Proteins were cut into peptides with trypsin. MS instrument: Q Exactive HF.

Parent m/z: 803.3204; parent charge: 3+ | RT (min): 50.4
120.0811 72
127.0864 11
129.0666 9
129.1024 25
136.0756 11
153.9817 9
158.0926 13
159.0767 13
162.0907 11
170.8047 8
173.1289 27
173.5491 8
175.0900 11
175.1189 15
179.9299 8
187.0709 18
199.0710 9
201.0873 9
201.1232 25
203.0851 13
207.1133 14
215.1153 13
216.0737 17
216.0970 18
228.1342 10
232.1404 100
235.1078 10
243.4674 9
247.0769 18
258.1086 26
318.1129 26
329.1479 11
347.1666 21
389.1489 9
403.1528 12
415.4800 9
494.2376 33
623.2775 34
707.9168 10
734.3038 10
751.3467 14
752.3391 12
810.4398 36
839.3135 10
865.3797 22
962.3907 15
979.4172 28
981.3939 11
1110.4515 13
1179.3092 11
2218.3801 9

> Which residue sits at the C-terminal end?
The residue is arginine (R).

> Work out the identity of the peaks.
175.1189 = y1; 232.1404 = y2; 347.1666 = y3; 494.2376 = y4; 623.2775 = y5; 751.3467 = y6; 865.3797 = y7; 979.4172 = y8; 1110.4515 = y9; 235.1078 = b2; 839.3135 = b8; 981.3939 = b10; 158.0926 = y1-NH3; 215.1153 = y2-NH3; 734.3038 = y6-NH3; 962.3907 = y8-NH3; 207.1133 = a2; 159.0767 = int(AD-CO); 175.0900 = int(AM-CO); 187.0709 = int(AD); 201.0873 = int(EA); 203.0851 = int(AM); 247.0769 = int(MD); 258.1086 = int(QE); 318.1129 = int(AMD); 329.1479 = int(ADAA); 389.1489 = int(DAAM); 120.0811 = Imm-F

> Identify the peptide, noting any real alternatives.
FSSDSEADAAMDAMNNQEFDGR (near certain, 99%)

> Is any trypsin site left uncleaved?
None were missed.

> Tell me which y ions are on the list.
y1, y2, y3, y4, y5, y6, y7, y8 and y9.

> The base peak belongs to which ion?
That peak, m/z 232.1404, is y2: the last 2 residues (GR), charge 1+.

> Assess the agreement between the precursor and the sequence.
The mass error is +2.7 ppm, as the calculated m/z is 803.3182.